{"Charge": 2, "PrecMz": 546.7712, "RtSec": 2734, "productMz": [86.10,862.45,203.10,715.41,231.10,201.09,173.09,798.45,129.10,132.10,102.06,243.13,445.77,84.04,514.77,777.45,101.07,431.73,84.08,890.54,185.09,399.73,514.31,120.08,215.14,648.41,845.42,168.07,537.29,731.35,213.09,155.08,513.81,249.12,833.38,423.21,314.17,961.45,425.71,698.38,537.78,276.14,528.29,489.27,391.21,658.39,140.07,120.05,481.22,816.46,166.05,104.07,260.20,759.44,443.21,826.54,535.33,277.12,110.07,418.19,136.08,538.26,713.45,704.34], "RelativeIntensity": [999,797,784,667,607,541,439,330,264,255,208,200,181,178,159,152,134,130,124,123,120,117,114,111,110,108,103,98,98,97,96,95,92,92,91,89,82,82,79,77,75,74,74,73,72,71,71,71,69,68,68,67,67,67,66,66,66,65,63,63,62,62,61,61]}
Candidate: TEM(+15.99)GLREQL (0.99)
Modified residues: oxidation on M3 | Chemical formula: C44H77N13O17S | Mass error: -0.2 ppm | Bond coverage: 6 of 8 | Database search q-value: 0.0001 | Measured neutral mass: 1091.528 Da | Residues the ladder does not order: T1-E2, L5-R6
Annotation: {"86.10": "immonium L/I", "862.45": "y7", "203.10": "a2", "715.41": "y6", "231.10": "b2", "798.45": "y7-64", "132.10": "y1", "102.06": "immonium E", "243.13": "y2-17", "84.04": "immonium E-18", "101.07": "immonium Q", "431.73": "y7(2+)", "399.73": "y7-64(2+)", "845.42": "y7-17", "213.09": "b2-18", "833.38": "b7", "423.21": "y7-17(2+)", "961.45": "b8", "698.38": "y6-17", "658.39": "y5", "481.22": "b8(2+)", "538.26": "prec-17(2+)", "704.34": "b6"}
Likely co-fragmented peptide: AEIEIM(+15.99)KKL, charge 2, m/z 545.81; its peaks: b2 201.09, y2 260.20, b3 314.17, b4 443.21, y4 535.33, y5 648.41, y6 777.45, y7 890.54

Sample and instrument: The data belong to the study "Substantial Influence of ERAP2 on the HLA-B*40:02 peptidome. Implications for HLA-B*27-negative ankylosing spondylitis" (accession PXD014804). The biological source of the sample is Homo sapiens. Recorded for this sample: strain: HMy2.C1R transfected with HLA-B*40:02; material: B lymphoblastoid cells; extract: HLA class I-bound peptides (W6/32 immunoaffinity, acid elution). These peptides were analyzed without prior protease digestion. Peptides were fragmented with HCD and the spectra were recorded on Q Exactive.